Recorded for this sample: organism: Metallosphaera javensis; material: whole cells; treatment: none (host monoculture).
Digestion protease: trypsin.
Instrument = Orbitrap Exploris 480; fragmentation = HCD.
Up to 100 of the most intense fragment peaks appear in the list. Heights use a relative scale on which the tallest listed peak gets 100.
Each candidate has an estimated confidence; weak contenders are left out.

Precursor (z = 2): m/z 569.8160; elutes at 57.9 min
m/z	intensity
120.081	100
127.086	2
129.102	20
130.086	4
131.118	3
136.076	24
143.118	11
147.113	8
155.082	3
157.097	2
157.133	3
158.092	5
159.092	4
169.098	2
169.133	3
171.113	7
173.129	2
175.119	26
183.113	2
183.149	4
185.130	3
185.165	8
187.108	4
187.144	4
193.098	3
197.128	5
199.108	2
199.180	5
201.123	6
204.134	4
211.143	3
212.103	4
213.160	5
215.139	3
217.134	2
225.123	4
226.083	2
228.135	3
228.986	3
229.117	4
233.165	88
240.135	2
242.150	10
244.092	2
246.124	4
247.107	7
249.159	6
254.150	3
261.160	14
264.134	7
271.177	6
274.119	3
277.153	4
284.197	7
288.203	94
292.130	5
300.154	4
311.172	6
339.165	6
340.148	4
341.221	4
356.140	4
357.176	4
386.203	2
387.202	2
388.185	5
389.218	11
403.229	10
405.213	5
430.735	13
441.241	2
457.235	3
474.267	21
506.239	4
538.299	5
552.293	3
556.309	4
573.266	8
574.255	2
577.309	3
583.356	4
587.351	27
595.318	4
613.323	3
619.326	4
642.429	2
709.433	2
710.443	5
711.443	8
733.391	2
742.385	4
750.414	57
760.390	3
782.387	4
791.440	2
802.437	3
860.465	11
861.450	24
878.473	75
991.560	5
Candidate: FIQYLADLR (confidence 0.99)
Calculated mass: 1137.6182 Da
Precursor mass error: -0.7 ppm
Share of listed intensity explained: 70%
Explained peaks: 120.081 = imm(F), 136.076 = imm(Y), 157.133 = LA-CO internal, 158.092 = y1-NH3, 175.119 = y1, 185.130 = LA internal, 201.123 = DL-CO internal, 229.117 = DL internal, 233.165 = a2, 242.150 = IQ internal, 249.159 = YL-CO internal, 261.160 = b2, 264.134 = QY-CO internal, 271.177 = y2-NH3, 277.153 = YL internal, 288.203 = y2, 292.130 = QY internal, 300.154 = LAD internal, 386.203 = y3-NH3, 389.218 = b3, 403.229 = y3, 405.213 = IQY internal, 430.735 = y7-H2O 2+, 474.267 = y4, 587.351 = y5, 733.391 = y6-NH3, 750.414 = y6, 860.465 = y7-H2O, 861.450 = y7-NH3, 878.473 = y7, 991.560 = y8